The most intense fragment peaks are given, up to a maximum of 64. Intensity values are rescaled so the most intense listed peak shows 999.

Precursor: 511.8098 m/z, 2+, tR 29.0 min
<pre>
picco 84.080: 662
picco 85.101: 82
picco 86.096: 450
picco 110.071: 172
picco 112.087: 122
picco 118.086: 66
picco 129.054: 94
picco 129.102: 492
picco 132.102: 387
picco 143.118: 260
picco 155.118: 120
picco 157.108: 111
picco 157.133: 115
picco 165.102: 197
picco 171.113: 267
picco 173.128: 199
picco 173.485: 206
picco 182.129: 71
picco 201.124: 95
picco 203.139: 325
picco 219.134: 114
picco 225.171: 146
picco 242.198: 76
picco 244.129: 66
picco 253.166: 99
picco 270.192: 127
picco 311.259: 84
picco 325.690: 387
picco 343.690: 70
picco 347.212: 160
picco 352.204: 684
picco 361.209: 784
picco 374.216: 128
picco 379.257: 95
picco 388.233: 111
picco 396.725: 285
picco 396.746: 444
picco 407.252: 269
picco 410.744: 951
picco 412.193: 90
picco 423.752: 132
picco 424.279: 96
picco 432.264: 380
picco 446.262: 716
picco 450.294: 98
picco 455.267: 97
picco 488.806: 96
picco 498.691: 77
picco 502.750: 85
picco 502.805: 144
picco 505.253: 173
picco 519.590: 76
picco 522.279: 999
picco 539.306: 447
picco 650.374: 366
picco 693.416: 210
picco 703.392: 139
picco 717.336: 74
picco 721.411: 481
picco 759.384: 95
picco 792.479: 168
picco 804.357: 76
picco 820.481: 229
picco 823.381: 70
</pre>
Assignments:
m/z 132.102: y1
m/z 203.139: y2
m/z 270.192: b2
m/z 407.252: b3
m/z 522.279: b4
m/z 650.374: b5
m/z 325.690: b5²⁺
m/z 721.411: b6
m/z 361.209: b6²⁺
m/z 820.481: b7
m/z 410.744: b7²⁺
m/z 446.262: b8²⁺
m/z 253.166: b2-NH3
m/z 505.253: b4-NH3
m/z 352.204: b6-H2O²⁺
m/z 242.198: a2
m/z 379.257: a3
m/z 693.416: a6
m/z 792.479: a7
m/z 502.805: parent-H2O²⁺
m/z 143.118: int AV-CO
m/z 171.113: int AV
m/z 244.129: int DK
m/z 84.080: imm(K-NH3)
m/z 86.096: imm(L/I)
m/z 110.071: imm(H)
m/z 112.087: imm(R-NH3)
First choice: RIHDKAVAL
Reliability: 99%
Mods: none
Formula: C45H79N15O12
Error: +1.7 ppm
Cleavages seen: 7 of 8
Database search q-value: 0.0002
Neutral mass: 1021.605 Da

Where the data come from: Organism(s): Homo sapiens. The analysis was done without digesting the sample with a protease. Mass spectrometer Orbitrap Fusion, fragmentation HCD.